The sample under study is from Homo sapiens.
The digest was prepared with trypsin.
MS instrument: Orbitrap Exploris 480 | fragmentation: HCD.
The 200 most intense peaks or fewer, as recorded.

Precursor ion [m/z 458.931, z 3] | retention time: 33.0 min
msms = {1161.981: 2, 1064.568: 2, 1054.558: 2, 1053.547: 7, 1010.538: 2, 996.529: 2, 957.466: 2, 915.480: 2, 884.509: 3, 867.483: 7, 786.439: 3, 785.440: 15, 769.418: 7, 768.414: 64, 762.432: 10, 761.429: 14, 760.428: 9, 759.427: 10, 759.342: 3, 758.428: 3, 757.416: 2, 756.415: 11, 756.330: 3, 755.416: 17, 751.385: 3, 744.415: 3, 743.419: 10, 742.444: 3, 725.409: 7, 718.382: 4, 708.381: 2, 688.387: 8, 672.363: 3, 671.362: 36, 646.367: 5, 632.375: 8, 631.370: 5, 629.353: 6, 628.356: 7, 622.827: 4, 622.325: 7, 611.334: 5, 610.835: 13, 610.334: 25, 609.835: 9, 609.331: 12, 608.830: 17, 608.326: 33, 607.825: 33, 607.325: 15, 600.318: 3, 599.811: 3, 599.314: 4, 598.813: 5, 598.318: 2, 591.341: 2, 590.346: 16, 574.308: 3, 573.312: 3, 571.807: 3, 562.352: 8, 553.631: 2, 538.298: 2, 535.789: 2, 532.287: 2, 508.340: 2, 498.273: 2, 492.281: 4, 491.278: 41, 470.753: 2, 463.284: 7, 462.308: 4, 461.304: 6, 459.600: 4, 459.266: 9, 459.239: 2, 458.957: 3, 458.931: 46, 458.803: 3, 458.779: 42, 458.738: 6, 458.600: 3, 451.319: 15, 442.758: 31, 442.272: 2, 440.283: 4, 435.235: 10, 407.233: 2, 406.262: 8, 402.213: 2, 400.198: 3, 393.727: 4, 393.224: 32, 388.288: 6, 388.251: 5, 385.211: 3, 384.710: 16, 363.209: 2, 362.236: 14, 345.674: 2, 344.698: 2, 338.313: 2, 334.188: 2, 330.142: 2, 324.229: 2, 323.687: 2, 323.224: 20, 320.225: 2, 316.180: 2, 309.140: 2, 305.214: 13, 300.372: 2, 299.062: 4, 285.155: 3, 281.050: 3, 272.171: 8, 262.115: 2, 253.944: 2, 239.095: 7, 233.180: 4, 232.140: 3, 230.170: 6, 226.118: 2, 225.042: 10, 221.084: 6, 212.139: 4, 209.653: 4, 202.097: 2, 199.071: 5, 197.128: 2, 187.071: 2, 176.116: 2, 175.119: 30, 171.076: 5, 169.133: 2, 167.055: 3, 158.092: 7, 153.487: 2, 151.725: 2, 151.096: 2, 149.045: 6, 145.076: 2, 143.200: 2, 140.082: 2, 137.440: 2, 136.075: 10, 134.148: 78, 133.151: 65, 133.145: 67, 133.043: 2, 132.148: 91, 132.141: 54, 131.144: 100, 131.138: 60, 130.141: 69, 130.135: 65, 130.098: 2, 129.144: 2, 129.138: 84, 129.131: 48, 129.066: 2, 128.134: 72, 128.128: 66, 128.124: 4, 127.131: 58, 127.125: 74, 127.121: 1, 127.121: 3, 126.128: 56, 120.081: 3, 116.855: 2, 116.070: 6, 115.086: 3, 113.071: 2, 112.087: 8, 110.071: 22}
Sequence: [+304.2071]-GEVPPRYPR (very strong, 99%)
Calculated mass: 1373.7740 Da; Share of listed intensity explained: 70%; Bonds covered: 8 of 8; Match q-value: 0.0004; Protein match: Hemopexin (HPX, P02790); Protein positions: 214-222; Species: Homo sapiens; Observed mass: 1373.771 Da
Labelled peaks:
m/z 131.144: reporter
m/z 132.148: reporter
m/z 129.138: reporter
m/z 134.148: reporter
m/z 127.125: reporter
m/z 128.134: reporter
m/z 130.141: reporter
m/z 133.145: reporter
m/z 128.128: reporter
m/z 133.151: reporter
m/z 130.135: reporter
m/z 768.414: y6-NH3+
m/z 131.138: reporter
m/z 127.131: reporter
m/z 126.128: reporter
m/z 132.141: reporter
m/z 129.131: reporter
m/z 458.931: parent+++
m/z 491.278: b2+
m/z 671.362: y5-NH3+
m/z 393.224: y6++
m/z 442.758: y7++
m/z 175.119: y1+
m/z 590.346: b3+
m/z 384.710: y6-NH3++
m/z 785.440: y6+
m/z 362.236: b1+
m/z 305.214: whole tag
m/z 136.075: imm Y
m/z 435.235: y3+
m/z 459.266: parent+++ iso1
m/z 562.352: a3+
m/z 688.387: y5+
m/z 272.171: y2+
m/z 112.087: imm R-NH3
m/z 463.284: a2+
m/z 867.483: y7-NH3+
m/z 769.418: y6-NH3+ iso1
m/z 158.092: y1-NH3+
m/z 492.281: b2+ iso1
m/z 393.727: y6++ iso1
m/z 128.124: reporter
m/z 459.600: parent+++ iso2
m/z 672.363: y5-NH3+ iso1
m/z 884.509: y7+
m/z 574.308: y4-NH3+
m/z 385.211: y6-NH3++ iso1
m/z 786.439: y6+ iso1
m/z 127.121: reporter
m/z 344.698: y5++
m/z 996.529: y8-NH3+
m/z 591.341: y4+
m/z 498.273: y8-H2O++
m/z 197.128: int VP
m/z 169.133: int VP-CO
m/z 129.144: reporter
m/z 127.121: reporter